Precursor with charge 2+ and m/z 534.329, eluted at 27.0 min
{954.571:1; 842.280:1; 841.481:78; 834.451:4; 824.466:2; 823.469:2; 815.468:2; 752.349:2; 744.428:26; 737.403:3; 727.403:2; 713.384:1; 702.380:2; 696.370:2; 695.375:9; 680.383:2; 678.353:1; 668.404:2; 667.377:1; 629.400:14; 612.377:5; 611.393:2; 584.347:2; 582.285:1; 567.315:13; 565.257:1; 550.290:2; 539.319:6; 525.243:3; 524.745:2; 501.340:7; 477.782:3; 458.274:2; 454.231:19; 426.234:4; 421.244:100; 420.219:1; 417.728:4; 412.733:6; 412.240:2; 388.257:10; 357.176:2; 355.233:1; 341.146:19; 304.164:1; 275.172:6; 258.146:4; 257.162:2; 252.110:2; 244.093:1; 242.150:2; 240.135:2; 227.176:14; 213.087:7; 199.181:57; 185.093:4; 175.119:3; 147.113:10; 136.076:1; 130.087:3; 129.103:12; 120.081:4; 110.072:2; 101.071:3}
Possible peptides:
1. LLPDQILQK, near certain, 99%
Modifications: none
Calculated monoisotopic mass: 1066.6386 Da
Protein match: Uncharacterized protein (SAMN02745219_03494, A0A1M6MPL8)
Residues: 137-145
Observed mass: 1066.643 Da
Residues the ladder does not order: none
Assignments: y1 147.11; y2 275.17; y3 388.26; y4 501.34; y5 629.40; y6 744.43; y7 841.48; y7++ 421.24; y8 954.57; y8++ 477.78; b2 227.18; b5 567.32; y1-H2O 129.10; y1-NH3 130.09; y2-H2O 257.16; y2-NH3 258.15; y5-NH3 612.38; y6-NH3 727.40; y7-H2O 823.47; y7-H2O++ 412.24; y7-NH3++ 412.73; b5-NH3 550.29; a2 199.18; a5 539.32; internal-PD-CO 185.09; internal-PD 213.09; internal-QI 242.15; internal-DQ 244.09; internal-PDQ 341.15; internal-QIL 355.23; internal-DQI 357.18; internal-LPDQ 454.23; internal-PDQILQ 695.38; imm Q 101.07

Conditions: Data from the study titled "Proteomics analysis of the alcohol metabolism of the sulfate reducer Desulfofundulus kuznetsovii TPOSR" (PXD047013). Sampled organism(s): Desulfofundulus sp. TPOSR. Protease used: trypsin. For these measurements the instrument was Orbitrap Exploris 480 and fragmentation was done by HCD.